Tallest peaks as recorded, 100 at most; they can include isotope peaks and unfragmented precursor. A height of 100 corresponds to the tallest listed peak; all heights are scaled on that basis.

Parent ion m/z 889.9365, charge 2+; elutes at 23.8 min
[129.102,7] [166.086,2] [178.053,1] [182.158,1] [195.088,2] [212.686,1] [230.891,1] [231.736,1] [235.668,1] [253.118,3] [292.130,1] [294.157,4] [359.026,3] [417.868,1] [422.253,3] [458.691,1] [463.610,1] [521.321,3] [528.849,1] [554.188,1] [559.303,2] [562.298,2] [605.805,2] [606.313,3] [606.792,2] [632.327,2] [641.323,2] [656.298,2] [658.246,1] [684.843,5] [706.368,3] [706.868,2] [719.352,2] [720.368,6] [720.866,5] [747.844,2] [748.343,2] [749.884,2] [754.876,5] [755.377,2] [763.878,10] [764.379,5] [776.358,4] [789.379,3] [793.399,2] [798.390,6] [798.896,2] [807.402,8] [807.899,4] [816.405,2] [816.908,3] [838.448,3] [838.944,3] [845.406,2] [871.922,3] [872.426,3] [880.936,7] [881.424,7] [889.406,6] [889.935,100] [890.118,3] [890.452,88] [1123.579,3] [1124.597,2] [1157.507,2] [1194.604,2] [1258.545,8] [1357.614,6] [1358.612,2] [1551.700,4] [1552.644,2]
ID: KVGHVTERTDASSASSF - 99%
Error: -0.6 ppm
Intensity explained: 58%
Bond coverage: 12 of 16
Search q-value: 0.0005
Source protein: RNA-binding protein 39 (RBM39, Q14498)
Peptide ends: one end was not made by the enzyme
Residues whose order the peaks leave open: K1-V2, E7-D10
Ion assignments:
m/z 166.086: y1
m/z 253.118: y2
m/z 656.298: y7
m/z 1157.507: y11
m/z 1258.545: y12
m/z 1357.614: y13
m/z 747.844: y14(2+)
m/z 1551.700: y15
m/z 776.358: y15(2+)
m/z 422.253: b4
m/z 521.321: b5
m/z 1123.579: b10
m/z 562.298: b10(2+)
m/z 1194.604: b11
m/z 641.323: b12(2+)
m/z 684.843: b13(2+)
m/z 720.368: b14(2+)
m/z 763.878: b15(2+)
m/z 807.402: b16(2+)
m/z 632.327: b12-18(2+)
m/z 754.876: b15-18(2+)
m/z 798.390: b16-18(2+)
m/z 880.936: parent-18(2+)
m/z 881.424: parent-17(2+)
m/z 889.935: parent(2+)
m/z 195.088: internal GH
m/z 294.157: internal VGH
m/z 720.866: b14(2+)+i
m/z 748.343: y14(2+)+i
m/z 755.377: b15-18(2+)+i
m/z 764.379: b15(2+)+i
m/z 798.896: b16-18(2+)+i
m/z 807.899: b16(2+)+i
m/z 1358.612: y13+i

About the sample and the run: The sample is from Homo sapiens. The protein sample was treated with chymotrypsin for digestion. MS instrument: Q Exactive Plus | fragmentation: HCD.